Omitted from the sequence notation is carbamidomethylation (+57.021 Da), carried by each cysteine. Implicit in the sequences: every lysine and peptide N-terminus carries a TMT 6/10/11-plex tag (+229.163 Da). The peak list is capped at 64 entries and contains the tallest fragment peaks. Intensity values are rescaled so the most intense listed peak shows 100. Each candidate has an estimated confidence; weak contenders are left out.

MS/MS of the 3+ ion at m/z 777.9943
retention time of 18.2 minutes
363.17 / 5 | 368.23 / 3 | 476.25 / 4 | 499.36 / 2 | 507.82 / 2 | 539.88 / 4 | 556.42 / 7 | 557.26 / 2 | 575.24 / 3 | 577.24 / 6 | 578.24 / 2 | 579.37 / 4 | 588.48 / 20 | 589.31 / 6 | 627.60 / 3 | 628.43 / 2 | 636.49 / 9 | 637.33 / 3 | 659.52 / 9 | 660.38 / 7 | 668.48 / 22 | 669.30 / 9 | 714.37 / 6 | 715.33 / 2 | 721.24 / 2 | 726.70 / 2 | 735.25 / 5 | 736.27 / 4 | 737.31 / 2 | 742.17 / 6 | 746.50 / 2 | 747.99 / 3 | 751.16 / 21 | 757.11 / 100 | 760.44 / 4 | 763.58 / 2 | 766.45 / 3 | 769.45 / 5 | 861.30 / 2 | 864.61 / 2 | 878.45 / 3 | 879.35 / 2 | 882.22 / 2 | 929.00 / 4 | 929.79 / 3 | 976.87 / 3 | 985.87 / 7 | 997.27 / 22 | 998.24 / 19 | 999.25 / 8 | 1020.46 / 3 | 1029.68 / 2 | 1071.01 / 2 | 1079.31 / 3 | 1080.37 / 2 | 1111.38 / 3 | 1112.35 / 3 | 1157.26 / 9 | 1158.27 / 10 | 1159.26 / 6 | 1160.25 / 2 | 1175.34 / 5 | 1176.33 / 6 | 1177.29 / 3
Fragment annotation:
363.17	y3 +STR
476.25	y4 +L
577.24	y5 +T
714.37	y6 +H
861.30	y7 +M[Oxidation]
539.88	y9^2+ +GC
1175.34	y10 +P
588.48	y10^2+
668.48	y11^2+ +C
575.24	b3 +CAN
735.25	b4 +C
882.22	b5 +F
997.27	b6 +D
1157.26	b7 +C
878.45	b12^2+
929.00	b13^2+ +T
1079.31	b16^2+ +LST
659.52	y11-18^2+ or y11-17^2+
578.24	y5 isotope
715.33	y6 isotope
Ranked matches:
1. CANCFDCPGCM[Oxidation]HTLSTR - 0.99
Modifications: oxidation on M11
Molecular formula: C89[13C]4H147N28[15N]O31S5
Calculated monoisotopic mass: 2330.9526 Da
Precursor error: +3.6 ppm
Share of listed intensity explained: 32%
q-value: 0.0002
Protein: Dynactin subunit 4 (DCTN4, Q9UJW0)
Residues: 70-86
Organism: Homo sapiens
Observed mass: 2330.961 Da

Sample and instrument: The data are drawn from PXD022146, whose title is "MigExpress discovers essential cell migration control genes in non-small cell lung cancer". Species: Homo sapiens. Proteomes of 54 non-small cell lung cancer cell lines, classed by measured migration speed, were profiled to find genes whose expression differs between fast- and slow-migrating cells. Cell lines were multiplexed with TMT10plex together with a pooled reference, and each plex was fractionated before LC-MS. Sample details: material: cultured cells (cell lysate); medium: RPMI with 10% FBS. The protease used was trypsin. Instrument: Orbitrap Fusion Lumos (fragmentation by CID). Expect fragment mass errors of up to 0.5 m/z.